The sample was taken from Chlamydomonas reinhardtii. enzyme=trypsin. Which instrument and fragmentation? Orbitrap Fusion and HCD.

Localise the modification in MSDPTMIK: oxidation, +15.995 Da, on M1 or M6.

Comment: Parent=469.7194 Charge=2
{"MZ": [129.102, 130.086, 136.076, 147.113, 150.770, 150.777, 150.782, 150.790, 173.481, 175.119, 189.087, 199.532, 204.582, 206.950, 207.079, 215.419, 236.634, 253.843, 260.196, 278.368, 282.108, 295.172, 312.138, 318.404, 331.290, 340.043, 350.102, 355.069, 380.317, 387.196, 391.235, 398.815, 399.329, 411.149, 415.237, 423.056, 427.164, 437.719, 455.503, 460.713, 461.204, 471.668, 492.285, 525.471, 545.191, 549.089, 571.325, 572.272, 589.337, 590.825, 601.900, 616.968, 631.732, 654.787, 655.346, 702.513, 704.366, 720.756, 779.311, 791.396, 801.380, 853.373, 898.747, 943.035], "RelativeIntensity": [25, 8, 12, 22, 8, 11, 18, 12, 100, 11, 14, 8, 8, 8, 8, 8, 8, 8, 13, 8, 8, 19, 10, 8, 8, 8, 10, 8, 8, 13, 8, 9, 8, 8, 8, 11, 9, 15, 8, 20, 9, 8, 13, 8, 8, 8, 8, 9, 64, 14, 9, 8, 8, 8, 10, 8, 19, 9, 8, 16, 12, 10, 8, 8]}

Ion evidence (y5 2+ at 295.172, y5 at 589.337 and y6 at 704.366) fits M1, not M6. The site turns out to be M1: M[Oxidation]SDPTMIK.

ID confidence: confident
Fragment annotation:
  129.102 y1-H2O
  130.086 y1-NH3
  147.113 y1
  207.079 a2
  260.196 y2
  295.172 y5 2+
  350.102 b3
  387.196 y7-H2O 2+
  391.235 y3
  437.719 parent-CH4SO 2+
  460.713 parent-H2O 2+
  461.204 parent-NH3 2+
  492.285 y4
  571.325 y5-H2O
  589.337 y5
  704.366 y6
  791.396 y7